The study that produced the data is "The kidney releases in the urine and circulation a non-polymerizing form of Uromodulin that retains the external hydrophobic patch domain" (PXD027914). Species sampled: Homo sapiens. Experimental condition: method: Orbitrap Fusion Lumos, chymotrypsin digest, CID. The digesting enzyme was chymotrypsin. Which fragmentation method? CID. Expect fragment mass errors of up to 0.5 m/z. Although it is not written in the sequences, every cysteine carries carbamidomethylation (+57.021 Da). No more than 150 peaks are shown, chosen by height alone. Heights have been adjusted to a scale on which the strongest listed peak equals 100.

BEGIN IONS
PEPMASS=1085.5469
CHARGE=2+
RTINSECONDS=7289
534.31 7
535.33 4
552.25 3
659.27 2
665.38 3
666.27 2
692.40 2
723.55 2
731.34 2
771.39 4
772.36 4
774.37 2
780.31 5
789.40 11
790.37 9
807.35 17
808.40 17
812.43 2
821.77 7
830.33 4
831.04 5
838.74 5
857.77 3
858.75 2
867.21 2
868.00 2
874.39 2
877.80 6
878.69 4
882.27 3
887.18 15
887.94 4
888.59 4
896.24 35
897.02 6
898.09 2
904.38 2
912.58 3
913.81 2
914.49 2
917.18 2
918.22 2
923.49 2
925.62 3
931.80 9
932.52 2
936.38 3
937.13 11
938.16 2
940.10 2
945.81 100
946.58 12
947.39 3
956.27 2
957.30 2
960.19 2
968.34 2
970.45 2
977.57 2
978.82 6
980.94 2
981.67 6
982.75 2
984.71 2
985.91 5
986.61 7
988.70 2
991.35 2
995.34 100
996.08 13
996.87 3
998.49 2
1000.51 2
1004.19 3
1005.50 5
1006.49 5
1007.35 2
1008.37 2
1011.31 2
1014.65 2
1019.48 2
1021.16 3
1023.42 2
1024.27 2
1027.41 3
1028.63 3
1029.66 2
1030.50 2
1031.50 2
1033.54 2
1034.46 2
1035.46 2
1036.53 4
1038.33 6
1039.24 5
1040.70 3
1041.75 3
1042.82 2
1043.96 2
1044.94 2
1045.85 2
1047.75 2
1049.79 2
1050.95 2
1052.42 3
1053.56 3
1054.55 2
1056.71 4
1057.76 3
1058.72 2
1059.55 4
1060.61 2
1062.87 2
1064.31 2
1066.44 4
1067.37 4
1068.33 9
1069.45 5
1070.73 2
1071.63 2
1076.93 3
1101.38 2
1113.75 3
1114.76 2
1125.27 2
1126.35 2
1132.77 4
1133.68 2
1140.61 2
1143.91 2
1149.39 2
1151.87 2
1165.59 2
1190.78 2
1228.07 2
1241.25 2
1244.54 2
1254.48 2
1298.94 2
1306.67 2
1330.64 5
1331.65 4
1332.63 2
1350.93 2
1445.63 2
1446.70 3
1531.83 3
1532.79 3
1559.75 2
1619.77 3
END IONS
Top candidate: VDEHASPRIPIDDLTMVVY
Assignment confidence: 0.99
PTMs: none; Monoisotopic mass: 2169.0776 Da; Precursor error: +0.8 ppm; Matched intensity: 41%; Bonds covered: 9 of 18; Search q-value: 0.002; From protein: Cadherin-related family member 2 (CDHR2, Q9BYE9); Organism: Homo sapiens; Precursor neutral mass: 2169.079 Da; Stretches of unproven order: V1-A5, P7-I9, I11-D12, L14-M16
Fragment annotation:
y_9	1068.33
y_13	1531.83
b_5	552.25
b_9	1005.50
b_12	1330.64
b_13	1445.63
b_16++	896.24
b_17++	945.81
b_18++	995.34
b_5-H2O	534.31
b_8-H2O	874.39
b_16-H2O++	887.18
y_9 isotope	1069.45
b_12 isotope	1331.65
b_13 isotope	1446.70
y_13 isotope	1532.79